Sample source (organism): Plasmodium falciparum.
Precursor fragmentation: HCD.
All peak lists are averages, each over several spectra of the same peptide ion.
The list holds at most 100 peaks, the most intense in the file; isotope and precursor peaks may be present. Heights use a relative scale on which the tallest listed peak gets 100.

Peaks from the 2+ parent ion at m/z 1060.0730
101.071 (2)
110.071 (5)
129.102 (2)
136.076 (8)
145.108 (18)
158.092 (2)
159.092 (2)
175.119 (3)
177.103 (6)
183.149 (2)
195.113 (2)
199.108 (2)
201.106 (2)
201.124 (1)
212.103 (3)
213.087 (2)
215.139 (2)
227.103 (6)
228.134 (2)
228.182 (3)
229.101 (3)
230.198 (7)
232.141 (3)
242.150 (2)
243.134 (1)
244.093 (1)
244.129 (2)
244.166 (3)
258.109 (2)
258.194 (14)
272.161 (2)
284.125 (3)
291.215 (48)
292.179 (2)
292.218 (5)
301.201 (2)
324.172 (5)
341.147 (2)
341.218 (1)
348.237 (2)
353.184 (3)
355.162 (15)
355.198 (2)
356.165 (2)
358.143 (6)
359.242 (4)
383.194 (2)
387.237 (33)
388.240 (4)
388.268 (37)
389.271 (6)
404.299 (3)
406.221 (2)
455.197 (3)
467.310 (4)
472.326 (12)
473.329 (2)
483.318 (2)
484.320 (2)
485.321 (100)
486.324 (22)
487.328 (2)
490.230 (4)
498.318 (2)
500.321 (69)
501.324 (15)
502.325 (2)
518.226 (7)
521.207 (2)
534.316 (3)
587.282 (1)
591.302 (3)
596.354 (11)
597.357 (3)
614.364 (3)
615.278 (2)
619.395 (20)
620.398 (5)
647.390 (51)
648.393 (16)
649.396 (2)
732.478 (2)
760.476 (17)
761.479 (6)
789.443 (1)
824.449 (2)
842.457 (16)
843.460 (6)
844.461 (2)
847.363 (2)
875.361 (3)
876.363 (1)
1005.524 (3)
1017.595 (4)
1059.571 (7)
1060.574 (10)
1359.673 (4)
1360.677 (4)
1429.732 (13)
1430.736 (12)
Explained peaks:
| m/z | ion |
|---|---|
| 291.22 | y1 |
| 388.27 | y2 |
| 485.32 | y3 |
| 614.36 | y4 |
| 842.46 | y6 |
| 1005.52 | y7 |
| 1359.67 | y10 |
| 258.19 | b1 |
| 387.24 | b2 |
| 500.32 | b3 |
| 647.39 | b4 |
| 760.48 | b5 |
| 467.31 | y3-H2O |
| 596.35 | y4-H2O |
| 824.45 | y6-H2O |
| 230.20 | a1 |
| 359.24 | a2 |
| 472.33 | a3 |
| 619.40 | a4 |
| 732.48 | a5 |
| 195.11 | PP internal |
| 199.11 | PE-CO internal |
| 201.11 | PM-CO internal |
| 215.14 | EL-CO internal |
| 227.10 | PE internal |
| 229.10 | PM internal |
| 243.13 | EL internal |
| 258.11 | EQ internal |
| 355.16 | PEQ internal |
| 358.14 | PME internal |
| 455.20 | PMEP internal |
| 518.23 | PEQY internal |
| 521.21 | YPME internal |
| 615.28 | PEQYP internal |
| 101.07 | imm. Q |
| 136.08 | imm. Y |
| 145.11 | whole tag |
| 292.22 | y1 13C |
| 356.17 | PEQ internal 13C |
| 388.24 | b2 13C |
| 389.27 | y2 13C |
| 473.33 | a3 13C |
| 486.32 | y3 13C |
| 487.33 | y3 13C2 |
| 501.32 | b3 13C |
| 502.33 | b3 13C2 |
| 597.36 | y4-H2O 13C |
| 620.40 | a4 13C |
| 648.39 | b4 13C |
| 649.40 | b4 13C2 |
| 761.48 | b5 13C |
| 843.46 | y6 13C |
| 844.46 | y6 13C2 |
| 1360.68 | y10 13C |
Peptide call: [iTRAQ4plex]-LELFLPEQYPMEPPK[iTRAQ4plex]
Conf.: 99%
Backbone bonds with an ion: 11 of 14